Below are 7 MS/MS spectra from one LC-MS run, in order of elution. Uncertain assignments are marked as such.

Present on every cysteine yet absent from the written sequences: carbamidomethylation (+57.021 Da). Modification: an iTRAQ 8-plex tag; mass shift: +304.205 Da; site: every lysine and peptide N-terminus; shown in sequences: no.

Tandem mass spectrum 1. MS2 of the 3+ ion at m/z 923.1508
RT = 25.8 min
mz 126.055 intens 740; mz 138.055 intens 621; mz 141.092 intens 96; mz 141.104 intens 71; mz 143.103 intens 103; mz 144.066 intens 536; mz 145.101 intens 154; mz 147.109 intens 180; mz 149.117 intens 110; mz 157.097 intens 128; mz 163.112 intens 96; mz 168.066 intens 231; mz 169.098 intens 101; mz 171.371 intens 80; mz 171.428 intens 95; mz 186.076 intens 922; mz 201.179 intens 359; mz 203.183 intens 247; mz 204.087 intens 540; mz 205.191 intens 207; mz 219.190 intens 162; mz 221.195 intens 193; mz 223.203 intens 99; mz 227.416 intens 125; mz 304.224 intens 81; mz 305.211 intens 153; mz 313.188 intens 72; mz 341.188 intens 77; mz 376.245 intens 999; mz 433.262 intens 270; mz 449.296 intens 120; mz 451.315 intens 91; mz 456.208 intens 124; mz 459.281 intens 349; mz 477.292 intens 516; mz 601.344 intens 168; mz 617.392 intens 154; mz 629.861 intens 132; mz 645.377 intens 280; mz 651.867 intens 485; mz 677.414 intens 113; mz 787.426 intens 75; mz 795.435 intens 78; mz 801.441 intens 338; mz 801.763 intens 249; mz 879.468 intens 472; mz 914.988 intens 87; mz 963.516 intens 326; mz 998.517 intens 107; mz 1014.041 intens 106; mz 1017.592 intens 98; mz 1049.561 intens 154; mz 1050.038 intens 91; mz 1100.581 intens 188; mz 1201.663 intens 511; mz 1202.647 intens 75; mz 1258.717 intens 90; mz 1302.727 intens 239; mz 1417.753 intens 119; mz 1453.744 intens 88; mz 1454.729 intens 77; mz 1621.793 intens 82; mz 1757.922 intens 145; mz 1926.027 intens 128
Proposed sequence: ATPAPSGVDTPSPSRPEK, carrying O-linked sugar of composition HexNAc1Hex1 (+365.132 Da) at an undetermined site (probable)
Peaks accounted for: 451.315 -> y1 | 677.414 -> y3 | 1017.592 -> y6 | 1201.663 -> y8 | 601.344 -> y8^2+ | 1302.727 -> y9 | 651.867 -> y9^2+ | 1417.753 -> y10 | 787.426 -> y12^2+ | 1757.922 -> y14 | 879.468 -> y14^2+ | 914.988 -> y15^2+ | 1926.027 -> y16 | 963.516 -> y16^2+ | 1014.041 -> y17^2+ | 376.245 -> b1 | 477.292 -> b2 | 645.377 -> b4 | 1100.581 -> b9 | 459.281 -> b2-H2O | 449.296 -> a2 | 617.392 -> a4 | 138.055 -> ox HexNAc fragment | 144.066 -> ox HexNAc fragment | 168.066 -> ox HexNAc-2H2O | 186.076 -> ox HexNAc-H2O | 204.087 -> ox HexNAc | 801.441 -> Y0^3+ | 157.097 -> int GV | 169.098 -> int PA | 456.208 -> int PSGVD | 305.211 -> intact tag

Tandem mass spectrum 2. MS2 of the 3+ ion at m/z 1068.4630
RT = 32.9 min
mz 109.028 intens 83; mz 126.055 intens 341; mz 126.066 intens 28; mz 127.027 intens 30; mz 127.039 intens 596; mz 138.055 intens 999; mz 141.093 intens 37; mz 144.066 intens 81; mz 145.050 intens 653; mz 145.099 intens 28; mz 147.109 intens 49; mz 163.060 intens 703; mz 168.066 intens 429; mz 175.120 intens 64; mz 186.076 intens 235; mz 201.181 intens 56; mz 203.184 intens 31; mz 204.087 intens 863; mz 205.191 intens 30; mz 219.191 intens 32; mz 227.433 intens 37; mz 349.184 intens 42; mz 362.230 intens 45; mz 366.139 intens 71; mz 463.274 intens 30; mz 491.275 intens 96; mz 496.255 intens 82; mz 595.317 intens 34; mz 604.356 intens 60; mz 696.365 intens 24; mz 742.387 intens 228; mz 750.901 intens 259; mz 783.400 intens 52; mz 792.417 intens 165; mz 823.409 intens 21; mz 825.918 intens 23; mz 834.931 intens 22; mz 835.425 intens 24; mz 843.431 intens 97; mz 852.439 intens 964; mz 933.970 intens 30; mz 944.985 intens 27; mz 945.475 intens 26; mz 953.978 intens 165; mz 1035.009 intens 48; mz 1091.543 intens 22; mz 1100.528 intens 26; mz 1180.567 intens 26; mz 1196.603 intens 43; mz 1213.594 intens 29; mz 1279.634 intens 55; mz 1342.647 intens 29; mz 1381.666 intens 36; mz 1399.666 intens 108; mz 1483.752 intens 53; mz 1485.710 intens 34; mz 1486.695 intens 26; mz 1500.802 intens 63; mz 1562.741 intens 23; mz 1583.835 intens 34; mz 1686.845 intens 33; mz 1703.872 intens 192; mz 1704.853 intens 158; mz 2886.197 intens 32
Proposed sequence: GELN[Glycan:HexNAc2Hex8]STVFSSR (probable)
Peaks accounted for: 175.120 -> y1 | 349.184 -> y3 | 496.255 -> y4 | 595.317 -> y5 | 696.365 -> y6 | 783.400 -> y7 | 362.230 -> b1 | 491.275 -> b2 | 604.356 -> b3 | 463.274 -> a2 | 138.055 -> ox HexNAc fragment | 144.066 -> ox HexNAc fragment | 168.066 -> ox HexNAc-2H2O | 186.076 -> ox HexNAc-H2O | 204.087 -> ox HexNAc | 366.139 -> ox HexHexNAc | 750.901 -> Y0^2+ | 852.439 -> Y1^2+ | 953.978 -> Y2^2+ | 1035.009 -> Y3^2+ | 1500.802 -> Y0 | 1703.872 -> Y1

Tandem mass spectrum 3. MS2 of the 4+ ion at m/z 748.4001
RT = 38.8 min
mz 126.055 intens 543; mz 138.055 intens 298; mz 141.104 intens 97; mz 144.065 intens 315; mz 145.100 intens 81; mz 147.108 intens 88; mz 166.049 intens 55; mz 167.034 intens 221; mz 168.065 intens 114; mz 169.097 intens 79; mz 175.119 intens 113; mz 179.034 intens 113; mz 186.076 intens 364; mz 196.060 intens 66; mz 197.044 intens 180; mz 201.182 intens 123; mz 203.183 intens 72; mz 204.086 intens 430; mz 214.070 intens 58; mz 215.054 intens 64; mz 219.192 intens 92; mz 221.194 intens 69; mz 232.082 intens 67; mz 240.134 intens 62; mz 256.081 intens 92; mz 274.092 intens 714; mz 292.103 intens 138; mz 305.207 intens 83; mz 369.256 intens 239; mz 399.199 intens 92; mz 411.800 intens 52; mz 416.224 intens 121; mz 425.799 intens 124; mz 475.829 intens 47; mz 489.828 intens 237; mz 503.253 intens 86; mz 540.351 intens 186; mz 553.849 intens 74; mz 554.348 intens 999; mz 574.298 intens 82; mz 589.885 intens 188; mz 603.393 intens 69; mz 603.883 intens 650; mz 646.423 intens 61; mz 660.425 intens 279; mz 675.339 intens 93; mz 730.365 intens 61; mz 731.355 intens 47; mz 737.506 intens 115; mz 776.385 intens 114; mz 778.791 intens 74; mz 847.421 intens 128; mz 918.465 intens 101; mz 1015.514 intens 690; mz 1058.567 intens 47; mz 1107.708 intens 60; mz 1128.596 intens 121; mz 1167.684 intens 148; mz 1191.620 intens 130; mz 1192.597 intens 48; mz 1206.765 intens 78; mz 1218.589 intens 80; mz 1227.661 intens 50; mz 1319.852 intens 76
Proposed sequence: KIQEVLPAATTASPGSR plus O-linked sugar of composition HexNAc1Hex1NeuAc1 (+656.228 Da), site not determined (probable)
Peaks accounted for: 175.119 -> y1 | 416.224 -> y4 | 503.253 -> y5 | 574.298 -> y6 | 675.339 -> y7 | 776.385 -> y8 | 847.421 -> y9 | 918.465 -> y10 | 1015.514 -> y11 | 1128.596 -> y12 | 1227.661 -> y13 | 737.506 -> b1 | 369.256 -> b1^2+ | 425.799 -> b2^2+ | 489.828 -> b3^2+ | 1107.708 -> b4 | 554.348 -> b4^2+ | 1206.765 -> b5 | 603.883 -> b5^2+ | 1319.852 -> b6 | 660.425 -> b6^2+ | 399.199 -> y4-NH3 | 138.055 -> ox HexNAc fragment | 144.065 -> ox HexNAc fragment | 168.065 -> ox HexNAc-2H2O | 186.076 -> ox HexNAc-H2O | 204.086 -> ox HexNAc | 274.092 -> ox NeuAc-H2O | 292.103 -> ox NeuAc | 778.791 -> Y0^3+ | 1167.684 -> Y0^2+ | 169.097 -> int PA | 240.134 -> int PAA

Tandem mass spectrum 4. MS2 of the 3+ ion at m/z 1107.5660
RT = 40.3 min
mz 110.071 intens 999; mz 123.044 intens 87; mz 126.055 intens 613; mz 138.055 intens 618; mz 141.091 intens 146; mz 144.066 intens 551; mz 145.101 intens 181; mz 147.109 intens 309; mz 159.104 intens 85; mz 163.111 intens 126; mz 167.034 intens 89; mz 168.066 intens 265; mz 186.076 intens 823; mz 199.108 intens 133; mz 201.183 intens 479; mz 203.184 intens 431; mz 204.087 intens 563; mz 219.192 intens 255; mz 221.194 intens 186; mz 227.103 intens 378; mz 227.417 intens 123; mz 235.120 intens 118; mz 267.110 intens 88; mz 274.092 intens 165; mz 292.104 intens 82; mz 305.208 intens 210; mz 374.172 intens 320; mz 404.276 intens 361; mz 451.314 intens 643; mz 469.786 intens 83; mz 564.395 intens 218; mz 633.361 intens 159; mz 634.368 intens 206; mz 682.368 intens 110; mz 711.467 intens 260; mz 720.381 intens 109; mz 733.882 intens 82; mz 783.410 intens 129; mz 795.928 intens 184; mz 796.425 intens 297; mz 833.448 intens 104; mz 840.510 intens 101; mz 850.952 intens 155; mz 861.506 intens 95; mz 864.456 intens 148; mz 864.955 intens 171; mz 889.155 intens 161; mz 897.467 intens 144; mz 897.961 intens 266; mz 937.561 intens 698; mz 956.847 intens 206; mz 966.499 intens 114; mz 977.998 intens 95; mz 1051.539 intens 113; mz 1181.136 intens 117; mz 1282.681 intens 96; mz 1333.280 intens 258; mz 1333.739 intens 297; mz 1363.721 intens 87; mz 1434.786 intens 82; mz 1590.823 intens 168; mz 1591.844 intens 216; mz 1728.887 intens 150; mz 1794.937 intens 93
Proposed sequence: none found

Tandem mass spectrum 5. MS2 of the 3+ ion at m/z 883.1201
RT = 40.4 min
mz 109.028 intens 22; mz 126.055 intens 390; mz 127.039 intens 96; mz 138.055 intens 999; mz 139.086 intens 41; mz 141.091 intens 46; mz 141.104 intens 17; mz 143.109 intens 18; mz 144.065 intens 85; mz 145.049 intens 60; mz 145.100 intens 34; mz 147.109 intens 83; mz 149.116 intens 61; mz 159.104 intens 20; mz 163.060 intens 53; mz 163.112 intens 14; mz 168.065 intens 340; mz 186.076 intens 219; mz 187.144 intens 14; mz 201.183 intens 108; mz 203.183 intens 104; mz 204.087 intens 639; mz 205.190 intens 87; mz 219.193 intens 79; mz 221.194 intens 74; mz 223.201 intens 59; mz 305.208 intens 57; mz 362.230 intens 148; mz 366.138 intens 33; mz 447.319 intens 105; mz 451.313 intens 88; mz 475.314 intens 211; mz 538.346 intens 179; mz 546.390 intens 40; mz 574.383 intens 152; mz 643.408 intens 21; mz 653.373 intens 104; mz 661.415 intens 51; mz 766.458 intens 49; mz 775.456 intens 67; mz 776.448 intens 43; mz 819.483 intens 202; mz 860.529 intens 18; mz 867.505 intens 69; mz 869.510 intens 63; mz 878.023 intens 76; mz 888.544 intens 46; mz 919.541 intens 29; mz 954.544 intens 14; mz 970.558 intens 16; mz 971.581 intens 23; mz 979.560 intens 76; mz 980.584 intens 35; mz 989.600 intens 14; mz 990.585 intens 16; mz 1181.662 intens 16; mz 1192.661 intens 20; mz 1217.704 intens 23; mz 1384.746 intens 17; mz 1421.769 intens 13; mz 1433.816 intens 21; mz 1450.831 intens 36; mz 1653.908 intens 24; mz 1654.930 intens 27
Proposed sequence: GLVSNLTLDSK, glycosylated (about 892 Da of glycan, composition uncertain) (probable)
Peaks accounted for: 451.313 -> y1 | 538.346 -> y2 | 653.373 -> y3 | 766.458 -> y4 | 867.505 -> y5 | 980.584 -> y6 | 1181.662 -> y8 | 362.230 -> b1 | 475.314 -> b2 | 574.383 -> b3 | 661.415 -> b4 | 775.456 -> b5 | 888.544 -> b6 | 989.600 -> b7 | 1217.704 -> b9 | 643.408 -> b4-H2O | 971.581 -> b7-H2O | 447.319 -> a2 | 546.390 -> a3 | 138.055 -> ox HexNAc fragment | 144.065 -> ox HexNAc fragment | 168.065 -> ox HexNAc-2H2O | 186.076 -> ox HexNAc-H2O | 204.087 -> ox HexNAc | 366.138 -> ox HexHexNAc | 878.023 -> Y0^2+ | 979.560 -> Y1^2+ | 305.208 -> intact tag

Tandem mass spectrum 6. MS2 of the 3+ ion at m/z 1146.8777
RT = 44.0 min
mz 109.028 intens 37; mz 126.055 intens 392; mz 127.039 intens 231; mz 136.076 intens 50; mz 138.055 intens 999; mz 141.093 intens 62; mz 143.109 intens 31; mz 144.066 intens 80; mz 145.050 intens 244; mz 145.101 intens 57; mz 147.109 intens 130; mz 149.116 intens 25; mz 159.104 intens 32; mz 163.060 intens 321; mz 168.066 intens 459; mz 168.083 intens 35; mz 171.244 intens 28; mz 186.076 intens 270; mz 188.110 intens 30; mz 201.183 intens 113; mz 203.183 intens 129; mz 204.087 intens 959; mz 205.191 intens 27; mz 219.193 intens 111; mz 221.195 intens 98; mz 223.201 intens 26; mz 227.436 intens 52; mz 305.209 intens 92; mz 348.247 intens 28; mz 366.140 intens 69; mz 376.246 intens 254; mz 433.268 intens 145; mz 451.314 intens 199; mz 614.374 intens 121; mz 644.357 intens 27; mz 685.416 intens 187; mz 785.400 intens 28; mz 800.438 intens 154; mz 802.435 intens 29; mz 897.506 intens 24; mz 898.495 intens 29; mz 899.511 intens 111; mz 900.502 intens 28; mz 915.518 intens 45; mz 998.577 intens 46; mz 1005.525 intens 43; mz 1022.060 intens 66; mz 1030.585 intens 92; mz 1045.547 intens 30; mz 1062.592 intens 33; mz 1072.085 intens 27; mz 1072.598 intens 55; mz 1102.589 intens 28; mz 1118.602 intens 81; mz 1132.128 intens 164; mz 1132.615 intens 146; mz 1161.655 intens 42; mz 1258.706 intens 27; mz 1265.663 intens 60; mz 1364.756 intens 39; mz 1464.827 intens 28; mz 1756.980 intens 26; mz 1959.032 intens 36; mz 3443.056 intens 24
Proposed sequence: AGPN[Glycan:HexNAc2Hex6]GTLFVVDAYK (probable)
Peaks accounted for: 451.314 -> y1 | 614.374 -> y2 | 685.416 -> y3 | 800.438 -> y4 | 899.511 -> y5 | 998.577 -> y6 | 376.246 -> b1 | 433.268 -> b2 | 644.357 -> b4 | 802.435 -> b6 | 915.518 -> b7 | 1062.592 -> b8 | 1161.655 -> b9 | 785.400 -> b6-NH3 | 897.506 -> b7-H2O | 898.495 -> b7-NH3 | 1045.547 -> b8-NH3 | 138.055 -> ox HexNAc fragment | 144.066 -> ox HexNAc fragment | 168.066 -> ox HexNAc-2H2O | 186.076 -> ox HexNAc-H2O | 204.087 -> ox HexNAc | 366.140 -> ox HexHexNAc | 1030.585 -> Y0^2+ | 1132.128 -> Y1^2+ | 136.076 -> imm Y | 305.209 -> intact tag

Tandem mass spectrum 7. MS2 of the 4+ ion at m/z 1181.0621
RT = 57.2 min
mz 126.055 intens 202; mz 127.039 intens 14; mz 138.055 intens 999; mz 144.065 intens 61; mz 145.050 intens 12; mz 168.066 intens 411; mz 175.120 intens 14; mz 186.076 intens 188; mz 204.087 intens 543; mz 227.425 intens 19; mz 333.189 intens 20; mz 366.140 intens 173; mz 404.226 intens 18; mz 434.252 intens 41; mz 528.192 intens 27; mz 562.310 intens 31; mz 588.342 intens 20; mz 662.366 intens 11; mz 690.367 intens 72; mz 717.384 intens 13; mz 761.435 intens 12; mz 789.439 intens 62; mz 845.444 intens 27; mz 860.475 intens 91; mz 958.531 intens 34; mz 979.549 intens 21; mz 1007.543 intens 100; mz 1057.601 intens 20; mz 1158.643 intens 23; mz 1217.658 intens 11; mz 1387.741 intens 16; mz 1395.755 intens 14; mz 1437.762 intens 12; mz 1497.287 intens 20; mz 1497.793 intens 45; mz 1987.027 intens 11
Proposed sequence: EQQVAFPLTSNLTVIQEALASAR with an N-glycan of about 1931 Da, composition not settled (probable)
Peaks accounted for: 175.120 -> y1 | 333.189 -> y3 | 404.226 -> y4 | 588.342 -> y6 | 717.384 -> y7 | 845.444 -> y8 | 958.531 -> y9 | 1057.601 -> y10 | 1158.643 -> y11 | 434.252 -> b1 | 562.310 -> b2 | 690.367 -> b3 | 789.439 -> b4 | 860.475 -> b5 | 1007.543 -> b6 | 1387.741 -> b10-H2O | 662.366 -> a3 | 979.549 -> a6 | 138.055 -> ox HexNAc fragment | 144.065 -> ox HexNAc fragment | 168.066 -> ox HexNAc-2H2O | 186.076 -> ox HexNAc-H2O | 204.087 -> ox HexNAc | 366.140 -> ox HexHexNAc | 528.192 -> ox Hex2HexNAc | 1395.755 -> Y0^2+ | 1497.287 -> Y1^2+ | 1497.793 -> Y1^2+ 13C

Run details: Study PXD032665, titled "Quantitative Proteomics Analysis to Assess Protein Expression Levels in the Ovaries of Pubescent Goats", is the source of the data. Origin (species): Capra hircus. Enzyme: trypsin. The spectra were recorded on Q Exactive HF.